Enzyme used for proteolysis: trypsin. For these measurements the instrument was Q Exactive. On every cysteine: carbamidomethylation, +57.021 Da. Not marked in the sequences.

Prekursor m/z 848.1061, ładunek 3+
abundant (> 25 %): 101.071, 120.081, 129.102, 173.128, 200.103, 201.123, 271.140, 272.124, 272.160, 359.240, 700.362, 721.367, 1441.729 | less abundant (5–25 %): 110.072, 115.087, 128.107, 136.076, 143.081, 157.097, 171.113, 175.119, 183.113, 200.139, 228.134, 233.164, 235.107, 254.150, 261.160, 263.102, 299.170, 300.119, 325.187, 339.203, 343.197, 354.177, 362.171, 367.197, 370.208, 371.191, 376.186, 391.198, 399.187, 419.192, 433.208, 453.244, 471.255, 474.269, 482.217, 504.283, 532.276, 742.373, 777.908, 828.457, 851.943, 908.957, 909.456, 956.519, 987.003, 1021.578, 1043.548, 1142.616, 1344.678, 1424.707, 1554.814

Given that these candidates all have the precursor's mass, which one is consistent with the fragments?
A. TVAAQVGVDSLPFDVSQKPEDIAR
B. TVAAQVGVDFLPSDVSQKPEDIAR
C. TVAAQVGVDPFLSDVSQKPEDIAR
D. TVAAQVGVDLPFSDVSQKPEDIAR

B

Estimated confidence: 99%
Matched peaks: Q immonium 101.071; internal AA-CO 115.087; F immonium 120.081; internal VG-CO 129.102; internal AA 143.081; internal VG 157.097; internal VA 171.113; a2 173.128; y1 175.119; b2-H2O 183.113; internal AQ 200.103; internal QV-CO 200.139; b2 201.123; internal QV 228.134; internal FL-CO 233.164; internal DF-CO 235.107; b3-H2O 254.150; internal FL 261.160; internal DF 263.102; internal AAQ 271.140; internal GVD 272.124; b3 272.160; internal AQV 299.170; internal PSD 300.119; b4-H2O 325.187; b4 343.197; y3 359.240; internal VDF 362.171; internal VAAQ 370.208; internal VGVD 371.191; internal DFL 376.186; internal PSDV 399.187; internal GVDF 419.192; b5-H2O 453.244; b5 471.255; y4 474.269; y6 700.362; y13^2 721.367; y14^2 777.908; y7 828.457; y16^2 908.957; y16^2 M+1 909.456; y8 956.519; y18^2 987.003; y9 1043.548; y10 1142.616; y12 1344.678; y13-NH3 1424.707; y13 1441.729; y14 1554.814